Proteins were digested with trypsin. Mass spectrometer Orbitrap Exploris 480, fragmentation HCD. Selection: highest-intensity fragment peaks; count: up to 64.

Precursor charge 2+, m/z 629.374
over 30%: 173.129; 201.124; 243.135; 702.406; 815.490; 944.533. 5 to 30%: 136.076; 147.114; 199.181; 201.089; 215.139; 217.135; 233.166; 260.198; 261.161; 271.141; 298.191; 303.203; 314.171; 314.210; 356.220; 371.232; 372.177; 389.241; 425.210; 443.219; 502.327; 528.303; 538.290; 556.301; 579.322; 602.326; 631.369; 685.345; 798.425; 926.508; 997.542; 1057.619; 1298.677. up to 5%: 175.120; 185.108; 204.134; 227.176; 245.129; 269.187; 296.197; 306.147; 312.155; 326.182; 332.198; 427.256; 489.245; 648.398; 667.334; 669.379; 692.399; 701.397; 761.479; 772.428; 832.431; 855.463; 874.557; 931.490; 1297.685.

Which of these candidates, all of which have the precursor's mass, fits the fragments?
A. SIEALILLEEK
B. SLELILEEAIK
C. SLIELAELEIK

The answer is SLIELAELEIK, option C. How many b and y ions does each candidate match? 4 for A, 6 for B and 11 for C.

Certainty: fairly confident, 90%
Identified fragments: y1 (147.114), a2 (173.129), LI-CO internal (199.181), AE internal (201.089), b2 (201.124), IE-CO internal (215.139), LI internal (227.176), IE internal (243.135), y2 (260.198), b3-H2O (296.197), ELA internal (314.171), b3 (314.210), LIE internal (356.220), y3-H2O (371.232), ELE internal (372.177), y3 (389.241), IELA internal (427.256), ELAE internal (443.219), y4 (502.327), y5 (631.369), y6 (702.406), y7 (815.490), y8 (944.533), y9 (1057.619)
Probably mixed in: LFAAYLFEVGK, charge 2, m/z 629.35; its peaks: y2 (204.134), b2 (261.161), y3 (303.203), b3 (332.198), y6 (692.399), y7 (855.463), y8 (926.508), y9 (997.542)